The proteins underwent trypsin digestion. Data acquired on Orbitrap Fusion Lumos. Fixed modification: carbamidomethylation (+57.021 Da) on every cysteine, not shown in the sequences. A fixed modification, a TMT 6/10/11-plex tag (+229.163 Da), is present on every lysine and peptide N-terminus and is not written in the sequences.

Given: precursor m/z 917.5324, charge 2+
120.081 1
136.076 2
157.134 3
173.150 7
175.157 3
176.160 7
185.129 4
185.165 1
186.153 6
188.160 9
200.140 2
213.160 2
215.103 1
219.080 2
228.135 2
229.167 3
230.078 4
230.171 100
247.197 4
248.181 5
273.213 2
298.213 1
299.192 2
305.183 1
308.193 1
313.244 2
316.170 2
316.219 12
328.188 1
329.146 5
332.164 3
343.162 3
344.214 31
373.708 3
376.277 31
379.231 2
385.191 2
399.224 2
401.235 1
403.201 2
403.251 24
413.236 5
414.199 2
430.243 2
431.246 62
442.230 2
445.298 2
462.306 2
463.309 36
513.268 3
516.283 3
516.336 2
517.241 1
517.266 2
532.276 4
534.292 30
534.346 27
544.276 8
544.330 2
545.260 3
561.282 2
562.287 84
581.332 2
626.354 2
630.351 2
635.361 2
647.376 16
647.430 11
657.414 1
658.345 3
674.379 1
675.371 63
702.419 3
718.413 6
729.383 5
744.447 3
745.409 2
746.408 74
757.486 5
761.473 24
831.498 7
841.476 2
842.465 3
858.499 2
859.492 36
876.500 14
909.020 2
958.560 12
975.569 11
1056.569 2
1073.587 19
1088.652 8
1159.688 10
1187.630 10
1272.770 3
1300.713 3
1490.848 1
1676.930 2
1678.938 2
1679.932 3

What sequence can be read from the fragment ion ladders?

The neutral mass of the precursor (m/z 917.5324, 2+) is 1833.050 Da.

y ladder, read from the C-terminal end, beginning with water plus a proton (19.018):
y1 376.277: +357.259 = K(+229.16)
y2 463.309: +87.032 = S
y3 534.346: +71.037 = A
y4 647.430: +113.084 = L/I
y5 761.473: +114.043 = N
y6 876.500: +115.027 = D
y7 975.569: +99.069 = V
y8 1088.652: +113.083 = L/I
y9 1159.688: +71.036 = A
y10 1272.770: +113.082 = L/I
y12 1490.848: +218.078 = a gap that may be A + M(+15.99), or M + S (this step gives no order)
From the last y ion up to MH+: 343.21 = N with the terminal +229.16

With a proton (1.007) as the starting point, the b ladder from the N-terminus reads:
b1 344.214: +343.207 = N with the terminal +229.16
b2 431.246: +87.032 = S
b3 562.287: +131.041 = M
b4 675.371: +113.084 = L/I
b5 746.408: +71.037 = A
b6 859.492: +113.084 = L/I
b7 958.560: +99.068 = V
b8 1073.587: +115.027 = D
b9 1187.630: +114.043 = N
b10 1300.713: +113.083 = L/I
Beyond the last b ion, up to the whole peptide (MH+, less water): 515.33 = residues left unassigned

The peptide that matches is NSMIALVDNLASK, with a calculated mass of 1833.044 Da. Note that the steps do not separate L from I.

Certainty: 0.99
Identified fragments: {"y(1) +K": 376.277, "y(2) +S": 463.309, "y(3) +A": 534.346, "y(4) +L": 647.430, "y(5) +N": 761.473, "y(6) +D": 876.500, "y(7) +V": 975.569, "y(8) +L": 1088.652, "y(9) +A": 1159.688, "y(10) +I": 1272.770, "y(12) +SM": 1490.848, "b(1) +N": 344.214, "b(2) +S": 431.246, "b(3) +M": 562.287, "b(4) +I": 675.371, "b(5) +A": 746.408, "b(6) +L": 859.492, "b(7) +V": 958.560, "b(8) +D": 1073.587, "b(9) +N": 1187.630, "b(10) +L": 1300.713, "y(2)-H2O": 445.298, "y(3)-H2O": 516.336, "y(5)-NH3": 744.447, "y(6)-NH3^2": 430.243, "b(2)-H2O": 413.236, "b(3)-H2O": 544.276, "b(3)-NH3": 545.260, "b(4)-NH3": 658.345, "b(5)-NH3": 729.383, "b(6)-H2O": 841.476, "b(6)-NH3": 842.465, "b(8)-NH3": 1056.569, "a(1)": 316.219, "a(2)": 403.251, "a(3)": 534.292, "a(4)": 647.376, "a(5)": 718.413, "a(6)": 831.498, "precursor-NH3^2": 909.020, "internal IA-CO": 157.134, "internal IA": 185.129, "internal LV-CO": 185.165, "internal NL-CO": 200.140, "internal LV": 213.160, "internal VD": 215.103, "internal SM": 219.080, "internal NL": 228.135, "internal DN": 230.078, "internal IAL": 298.213, "internal MIA": 316.170, "internal LVD": 328.188, "internal VDN": 329.146, "internal SMI": 332.164, "internal DNL": 343.162, "internal ALVD": 399.224, "internal SMIA": 403.201, "internal DNLA": 414.199, "internal LVDN": 442.230, "tag ion": 230.171}